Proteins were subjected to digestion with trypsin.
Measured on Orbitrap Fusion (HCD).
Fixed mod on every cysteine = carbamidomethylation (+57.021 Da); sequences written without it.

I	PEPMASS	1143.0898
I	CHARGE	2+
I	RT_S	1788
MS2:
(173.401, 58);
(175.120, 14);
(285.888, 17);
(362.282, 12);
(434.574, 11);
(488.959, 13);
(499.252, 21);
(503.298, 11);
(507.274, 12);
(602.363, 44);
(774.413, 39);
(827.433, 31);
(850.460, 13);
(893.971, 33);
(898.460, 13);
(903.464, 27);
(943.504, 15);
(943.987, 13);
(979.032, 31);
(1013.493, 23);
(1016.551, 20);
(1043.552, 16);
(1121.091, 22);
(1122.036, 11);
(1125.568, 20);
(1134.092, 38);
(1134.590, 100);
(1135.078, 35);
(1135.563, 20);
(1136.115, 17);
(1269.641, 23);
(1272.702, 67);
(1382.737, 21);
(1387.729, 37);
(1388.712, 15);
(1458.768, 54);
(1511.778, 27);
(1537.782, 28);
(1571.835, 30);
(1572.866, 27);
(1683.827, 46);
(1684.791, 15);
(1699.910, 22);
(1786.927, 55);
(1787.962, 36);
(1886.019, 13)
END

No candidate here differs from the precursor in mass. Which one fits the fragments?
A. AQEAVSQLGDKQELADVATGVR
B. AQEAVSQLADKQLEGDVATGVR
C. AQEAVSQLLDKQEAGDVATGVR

The peptide is AQEAVSQLADKQLEGDVATGVR (B). b and y ions matched to peaks: 16 for A, 26 for B and 18 for C.

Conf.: very high, 99%
Peak assignments: 1134.590: precursor-NH3++; 1272.702: y12; 1786.927: y17; 1458.768: y14; 1683.827: b16; 602.363: y6; 774.413: y8; 1134.092: precursor-H2O++; 1387.729: y13; 893.971: y17++; 827.433: b8; 979.032: y19++; 1571.835: y15; 903.464: y9; 1511.778: b14; 1269.641: b12; 1013.493: b10; 1699.910: y16; 1382.737: b13; 499.252: b5; 1016.551: y10; 1043.552: y20++; 943.504: y18++; 175.120: y1; 898.460: b9; 1886.019: y18; 850.460: y16++; 503.298: y5